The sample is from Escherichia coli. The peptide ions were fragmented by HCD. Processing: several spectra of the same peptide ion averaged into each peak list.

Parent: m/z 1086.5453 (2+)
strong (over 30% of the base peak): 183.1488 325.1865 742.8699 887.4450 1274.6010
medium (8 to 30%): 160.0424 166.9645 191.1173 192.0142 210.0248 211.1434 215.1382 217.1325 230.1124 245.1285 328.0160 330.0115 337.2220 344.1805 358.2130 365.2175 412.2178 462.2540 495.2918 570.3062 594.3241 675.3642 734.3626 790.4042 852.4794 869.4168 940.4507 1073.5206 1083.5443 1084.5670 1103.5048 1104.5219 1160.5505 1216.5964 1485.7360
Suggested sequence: GQQRFAPLNSWPDNVSLDK
Confidence: fairly high
PTMs: none
Theoretical neutral mass: 2171.0760 Da
Share of listed intensity explained: 38%
From protein: Catalase-peroxidase (katG, P13029)
Protein's organism: Escherichia coli
Stretches of unproven order: G1-A6, P7-L8, P12-D13, N14-V15, S16-K19
Identified fragments: y8 = 887.4450 | int(PLN) = 325.1865 | y13 2+ = 742.8699 | y11 = 1274.6010 | y10 = 1160.5505 | y9 = 1073.5206 | y4 = 462.2540 | int(PLNS) = 412.2178 | y13-NH3 2+ = 734.3626 | y6 = 675.3642